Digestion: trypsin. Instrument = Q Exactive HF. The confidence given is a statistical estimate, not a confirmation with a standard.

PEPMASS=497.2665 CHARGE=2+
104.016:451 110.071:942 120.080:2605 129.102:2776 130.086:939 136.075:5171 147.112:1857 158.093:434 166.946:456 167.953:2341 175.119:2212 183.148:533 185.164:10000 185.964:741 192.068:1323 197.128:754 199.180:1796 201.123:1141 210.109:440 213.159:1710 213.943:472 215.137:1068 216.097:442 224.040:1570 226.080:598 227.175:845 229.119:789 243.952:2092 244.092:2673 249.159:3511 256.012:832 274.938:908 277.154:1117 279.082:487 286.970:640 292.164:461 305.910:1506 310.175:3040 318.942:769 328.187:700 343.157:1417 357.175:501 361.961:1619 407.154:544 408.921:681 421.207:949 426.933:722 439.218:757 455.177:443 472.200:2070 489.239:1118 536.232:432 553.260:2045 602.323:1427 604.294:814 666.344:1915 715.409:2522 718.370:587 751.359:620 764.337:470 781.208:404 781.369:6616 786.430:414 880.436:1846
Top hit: LVDINEYK
Chance of being right: 99%
Modifications: none
Elemental formula: C45H72N10O15
Calculated mass: 992.5179 Da
Mass error: +0.6 ppm
Matched intensity: 55%
Order not fixed by the main ion series: none
Labelled peaks:
129.102,y1-H2O
130.086,y1-NH3
136.075,Imm-Y
147.112,y1
185.164,a2
201.123,internal DI-CO
213.159,b2
216.097,internal NE-CO
226.080,internal NE-H2O
229.119,internal DI
244.092,internal NE
292.164,y2-H2O
310.175,y2
328.187,b3
343.157,internal DIN
357.175,internal INE
407.154,internal NEY
421.207,y3-H2O
439.218,y3
472.200,internal DINE
536.232,y4-NH3
553.260,y4
666.344,y5
764.337,y6-NH3
781.369,y6
880.436,y7